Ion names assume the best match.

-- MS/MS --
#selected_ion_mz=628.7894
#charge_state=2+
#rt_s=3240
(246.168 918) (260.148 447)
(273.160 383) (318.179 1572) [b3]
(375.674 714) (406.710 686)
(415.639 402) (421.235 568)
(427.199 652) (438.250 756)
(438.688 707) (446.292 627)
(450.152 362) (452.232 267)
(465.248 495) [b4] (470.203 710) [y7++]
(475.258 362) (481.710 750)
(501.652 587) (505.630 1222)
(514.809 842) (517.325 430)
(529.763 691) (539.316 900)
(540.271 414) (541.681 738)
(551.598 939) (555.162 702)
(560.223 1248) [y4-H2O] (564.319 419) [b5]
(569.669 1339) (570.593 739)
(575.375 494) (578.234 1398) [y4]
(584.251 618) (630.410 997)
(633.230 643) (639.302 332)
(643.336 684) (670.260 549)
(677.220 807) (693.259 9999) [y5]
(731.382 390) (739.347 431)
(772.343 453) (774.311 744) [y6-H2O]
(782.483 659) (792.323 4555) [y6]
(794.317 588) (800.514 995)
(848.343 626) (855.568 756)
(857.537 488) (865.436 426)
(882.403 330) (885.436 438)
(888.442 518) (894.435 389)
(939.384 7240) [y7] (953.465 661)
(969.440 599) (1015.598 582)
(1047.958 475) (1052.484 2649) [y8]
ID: GFIFVDENC(cam)R
Probability: 99%
Modified residues: carbamidomethylation on C9
Elemental formula: C55H81N15O17S
Theoretical neutral mass: 1255.5656 Da
Mass error: -1.0 ppm
Explained intensity: 48%
Cleavages seen: 5 of 9
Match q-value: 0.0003
Residues whose order the peaks leave open: G1-F2, E7-R10

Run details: Digestion of the proteins employed trypsin. The data come from timsTOF Pro.